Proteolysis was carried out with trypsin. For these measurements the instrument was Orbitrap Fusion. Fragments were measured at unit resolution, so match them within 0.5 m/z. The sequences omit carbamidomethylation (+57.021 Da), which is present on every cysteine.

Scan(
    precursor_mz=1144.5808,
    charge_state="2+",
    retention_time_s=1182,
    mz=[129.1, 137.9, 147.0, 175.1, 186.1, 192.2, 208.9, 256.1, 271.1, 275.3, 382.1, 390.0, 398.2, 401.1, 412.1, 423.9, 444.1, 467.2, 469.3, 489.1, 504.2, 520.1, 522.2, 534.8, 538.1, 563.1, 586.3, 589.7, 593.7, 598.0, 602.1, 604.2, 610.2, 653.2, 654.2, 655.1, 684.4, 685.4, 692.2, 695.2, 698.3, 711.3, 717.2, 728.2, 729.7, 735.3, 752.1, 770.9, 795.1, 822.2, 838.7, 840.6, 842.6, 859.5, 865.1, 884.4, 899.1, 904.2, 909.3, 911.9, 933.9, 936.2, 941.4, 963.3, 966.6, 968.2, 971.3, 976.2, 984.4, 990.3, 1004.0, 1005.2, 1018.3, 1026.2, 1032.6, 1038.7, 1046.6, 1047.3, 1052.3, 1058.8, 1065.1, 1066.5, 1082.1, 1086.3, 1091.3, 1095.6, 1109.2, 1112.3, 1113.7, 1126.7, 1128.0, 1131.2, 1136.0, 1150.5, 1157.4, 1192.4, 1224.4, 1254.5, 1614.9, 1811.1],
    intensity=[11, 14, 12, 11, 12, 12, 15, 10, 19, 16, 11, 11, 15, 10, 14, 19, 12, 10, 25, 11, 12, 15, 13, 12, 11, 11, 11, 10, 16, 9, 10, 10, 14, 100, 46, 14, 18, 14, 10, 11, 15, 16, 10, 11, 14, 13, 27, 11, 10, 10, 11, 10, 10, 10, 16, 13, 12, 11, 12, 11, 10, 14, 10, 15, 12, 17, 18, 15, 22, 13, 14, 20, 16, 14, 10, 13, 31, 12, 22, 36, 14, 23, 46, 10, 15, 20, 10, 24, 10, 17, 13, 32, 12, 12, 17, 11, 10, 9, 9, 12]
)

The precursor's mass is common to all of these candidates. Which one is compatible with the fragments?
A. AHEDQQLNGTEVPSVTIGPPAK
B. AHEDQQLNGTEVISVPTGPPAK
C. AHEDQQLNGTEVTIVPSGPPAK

C (AHEDQQLNGTEVTIVPSGPPAK).

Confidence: very high
Ion assignments: y(1) = 147.0; y(4) = 412.1; y(5) = 469.3; y(7) = 653.2; y(8) = 752.1; b(2) = 208.9; b(7) = 822.2; b(8) = 936.2; y(6)-H2O = 538.1; y(8)-NH3 = 735.3; b(5)-H2O = 563.1; b(6)-NH3 = 692.2; b(9)-NH3 = 976.2; y(7) iso1 = 654.2